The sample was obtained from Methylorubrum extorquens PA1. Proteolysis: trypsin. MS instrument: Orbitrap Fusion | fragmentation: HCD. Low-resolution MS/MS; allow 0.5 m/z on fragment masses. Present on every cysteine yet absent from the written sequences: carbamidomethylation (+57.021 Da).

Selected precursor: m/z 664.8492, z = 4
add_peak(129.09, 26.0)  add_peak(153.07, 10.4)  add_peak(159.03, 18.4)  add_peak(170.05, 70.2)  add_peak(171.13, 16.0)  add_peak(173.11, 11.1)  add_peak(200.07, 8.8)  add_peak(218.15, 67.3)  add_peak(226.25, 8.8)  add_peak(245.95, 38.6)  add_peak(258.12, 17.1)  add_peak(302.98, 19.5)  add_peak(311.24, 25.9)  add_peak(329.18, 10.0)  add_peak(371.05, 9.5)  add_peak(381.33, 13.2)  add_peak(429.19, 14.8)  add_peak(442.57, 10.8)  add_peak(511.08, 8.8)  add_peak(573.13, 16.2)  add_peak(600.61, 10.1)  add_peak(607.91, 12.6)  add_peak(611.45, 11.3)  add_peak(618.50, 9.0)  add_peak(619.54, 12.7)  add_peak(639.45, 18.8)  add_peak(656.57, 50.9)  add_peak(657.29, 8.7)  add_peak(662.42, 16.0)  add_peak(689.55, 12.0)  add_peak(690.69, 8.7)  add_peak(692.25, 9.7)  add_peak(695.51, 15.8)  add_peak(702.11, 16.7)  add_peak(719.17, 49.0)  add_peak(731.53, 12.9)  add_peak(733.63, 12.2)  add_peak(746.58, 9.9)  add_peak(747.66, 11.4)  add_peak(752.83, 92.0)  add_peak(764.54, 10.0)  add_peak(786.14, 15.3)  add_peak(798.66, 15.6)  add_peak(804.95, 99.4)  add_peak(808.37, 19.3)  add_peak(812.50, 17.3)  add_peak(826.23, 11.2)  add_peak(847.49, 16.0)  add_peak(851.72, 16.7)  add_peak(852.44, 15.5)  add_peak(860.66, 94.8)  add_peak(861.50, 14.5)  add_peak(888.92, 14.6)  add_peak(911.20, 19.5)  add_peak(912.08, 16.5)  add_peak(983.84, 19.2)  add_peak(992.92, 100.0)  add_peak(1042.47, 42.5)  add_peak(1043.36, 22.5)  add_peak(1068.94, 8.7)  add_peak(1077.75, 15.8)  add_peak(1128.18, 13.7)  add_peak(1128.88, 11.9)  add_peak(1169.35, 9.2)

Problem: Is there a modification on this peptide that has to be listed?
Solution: No.

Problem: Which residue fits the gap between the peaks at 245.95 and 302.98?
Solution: With a residue mass of 57.02, glycine (G) matches the gap of 57.03.

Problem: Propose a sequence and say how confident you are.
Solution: NMGVTAVYTPKDYELDKIMVGLAK (near certain, 99%)

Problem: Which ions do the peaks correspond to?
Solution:
| m/z | ion |
|---|---|
| 992.92 | y17++ |
| 860.66 | y15++ |
| 752.83 | y20+++ |
| 218.15 | y2 |
| 719.17 | y19+++ |
| 1042.47 | y18++ |
| 245.95 | b2 |
| 129.09 | y1-H2O |
| 911.20 | y16++ |
| 302.98 | b3 |
| 639.45 | b12++ |
| 1077.75 | y19++ |
| 1128.18 | y20++ |
| 731.53 | y7 |
| 607.91 | y16+++ |
| 747.66 | y13++ |
| 371.05 | y4-NH3 |
| 200.07 | y2-H2O |

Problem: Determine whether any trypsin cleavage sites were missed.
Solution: No cut occurred after K11 and K17, so the count is 2.

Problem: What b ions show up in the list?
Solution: b2, b3 and b12.

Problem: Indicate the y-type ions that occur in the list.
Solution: y2, y7, y13, y15, y16, y17, y18, y19 and y20.